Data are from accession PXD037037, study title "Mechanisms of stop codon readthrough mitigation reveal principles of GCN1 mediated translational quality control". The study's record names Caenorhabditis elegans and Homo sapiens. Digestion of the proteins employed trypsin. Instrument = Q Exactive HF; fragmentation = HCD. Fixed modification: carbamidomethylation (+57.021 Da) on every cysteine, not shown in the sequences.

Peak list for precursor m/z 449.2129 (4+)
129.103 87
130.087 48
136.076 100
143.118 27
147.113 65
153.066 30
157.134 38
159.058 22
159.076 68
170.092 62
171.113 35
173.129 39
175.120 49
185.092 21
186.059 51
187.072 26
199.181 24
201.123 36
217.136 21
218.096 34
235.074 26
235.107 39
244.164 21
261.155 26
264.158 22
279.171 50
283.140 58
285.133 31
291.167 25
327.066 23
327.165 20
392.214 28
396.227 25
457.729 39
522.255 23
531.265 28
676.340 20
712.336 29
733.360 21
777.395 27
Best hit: NMDATTVFHTFHTGSK
Reliability: strong
PTMs: none | Molecular formula: C78H116N22O25S | Calculated mass: 1792.8203 Da | Cleavages seen: 7 of 15 | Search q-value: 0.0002 | Source protein: Delta(5) fatty acid desaturase fat-4 (fat-4, G5EG11) | Observed mass: 1792.822 Da | Order taken from the database: N1-V7, F11-H12, G14-S15
Interpreted peaks:
y1-H2O	129.103
y1-NH3	130.087
y1	147.113
a2	218.096
y3	291.167
y4	392.214
y8^2	457.729
y9-H2O^2	522.255
y9^2	531.265
y6	676.340
y7	777.395